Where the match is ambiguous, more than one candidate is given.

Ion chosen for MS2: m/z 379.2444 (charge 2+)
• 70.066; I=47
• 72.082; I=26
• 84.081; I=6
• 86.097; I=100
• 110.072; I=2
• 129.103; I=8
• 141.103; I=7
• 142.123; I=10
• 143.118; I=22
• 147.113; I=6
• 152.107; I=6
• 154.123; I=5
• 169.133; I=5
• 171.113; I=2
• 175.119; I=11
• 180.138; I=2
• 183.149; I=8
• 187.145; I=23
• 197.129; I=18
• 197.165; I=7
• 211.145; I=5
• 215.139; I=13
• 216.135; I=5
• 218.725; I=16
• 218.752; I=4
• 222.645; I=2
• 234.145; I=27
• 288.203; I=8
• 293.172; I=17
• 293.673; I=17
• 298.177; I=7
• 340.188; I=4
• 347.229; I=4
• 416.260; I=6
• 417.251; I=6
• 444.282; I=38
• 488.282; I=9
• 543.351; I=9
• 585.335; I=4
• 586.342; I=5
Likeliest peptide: LTVPISK, firm
Elemental formula: C35H64N8O10; Mass error: -0.4 ppm; Explained intensity: 67%; Protein match: Bent, isoform F (bt, D1YSG0); Residues: 4149-4155; Species: Drosophila melanogaster; Order not fixed by the main ion series: L1-T2
Fragment ions:
P immonium 70.07
V immonium 72.08
K-NH3 immonium 84.08
L/I immonium 86.10
y1-H2O 129.10
y1 147.11
int(PI-CO) 183.15
a2 187.15
b2-H2O 197.13
int(PI) 211.15
b2 215.14
y2-H2O 216.14
y4++ 222.65
y2 234.15
int(TVP) 298.18
y3 347.23
y4 444.28
y5 543.35

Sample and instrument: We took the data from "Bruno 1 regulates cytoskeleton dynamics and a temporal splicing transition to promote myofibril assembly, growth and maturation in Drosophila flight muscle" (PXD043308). Organism of origin: Drosophila melanogaster. Sample conditions: material: flight muscle. Cleavage enzyme: trypsin. Fragment spectra were generated by HCD and measured on Q Exactive HF.